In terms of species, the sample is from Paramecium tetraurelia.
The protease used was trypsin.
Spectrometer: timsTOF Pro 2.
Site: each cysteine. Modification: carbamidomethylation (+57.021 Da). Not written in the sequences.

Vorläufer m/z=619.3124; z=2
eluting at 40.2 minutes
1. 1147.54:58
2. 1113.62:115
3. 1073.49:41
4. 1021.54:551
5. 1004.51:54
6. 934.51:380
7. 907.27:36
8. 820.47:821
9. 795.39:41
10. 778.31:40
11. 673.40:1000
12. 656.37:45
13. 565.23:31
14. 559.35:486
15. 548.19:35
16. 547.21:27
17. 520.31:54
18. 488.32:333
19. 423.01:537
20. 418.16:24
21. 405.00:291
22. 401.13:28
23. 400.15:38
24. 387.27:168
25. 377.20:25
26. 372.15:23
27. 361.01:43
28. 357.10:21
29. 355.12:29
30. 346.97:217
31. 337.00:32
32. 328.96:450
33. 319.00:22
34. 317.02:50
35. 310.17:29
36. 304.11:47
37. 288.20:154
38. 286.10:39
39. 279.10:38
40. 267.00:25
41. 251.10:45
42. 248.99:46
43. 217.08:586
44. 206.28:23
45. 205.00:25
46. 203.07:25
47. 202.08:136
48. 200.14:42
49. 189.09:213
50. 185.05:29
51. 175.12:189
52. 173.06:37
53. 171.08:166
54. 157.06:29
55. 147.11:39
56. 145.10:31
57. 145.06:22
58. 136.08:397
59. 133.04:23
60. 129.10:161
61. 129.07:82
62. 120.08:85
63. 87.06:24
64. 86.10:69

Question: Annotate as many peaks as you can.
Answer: y1 +R (175.12); y2 +L (288.20); y3 +V (387.27); y4 +T (488.32); y5 +A (559.35); y6 +N (673.40); y7 +F (820.47); y8 +N (934.51); y9 +S (1021.54); b2 +TD (217.08); b3 +S (304.11); b4 +N (418.16); b5 +F (565.23); y6-NH3 (656.37); y9-NH3 (1004.51); b3-H2O (286.10); b4-H2O (400.15); b4-NH3 (401.13); b5-H2O (547.21); b5-NH3 (548.19); a2 (189.09); DS-H2O internal (185.05); SN internal (202.08); DS internal (203.07); immonium L/I (86.10); immonium N (87.06); immonium F (120.08)

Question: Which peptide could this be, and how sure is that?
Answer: TDSNFNATVLR (very high, 99%)

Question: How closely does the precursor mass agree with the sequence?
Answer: Error +0.3 ppm vs. calculated m/z 619.3122.

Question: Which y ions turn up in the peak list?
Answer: y1, y2, y3, y4, y5, y6, y7, y8 and y9.

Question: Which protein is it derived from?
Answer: MORN repeat-containing protein 3 (GSPATT00004104001, A0ED68), residues 335 to 345; the same sequence is also encoded elsewhere (other genes: 3).

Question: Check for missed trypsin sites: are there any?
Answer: Count: 0.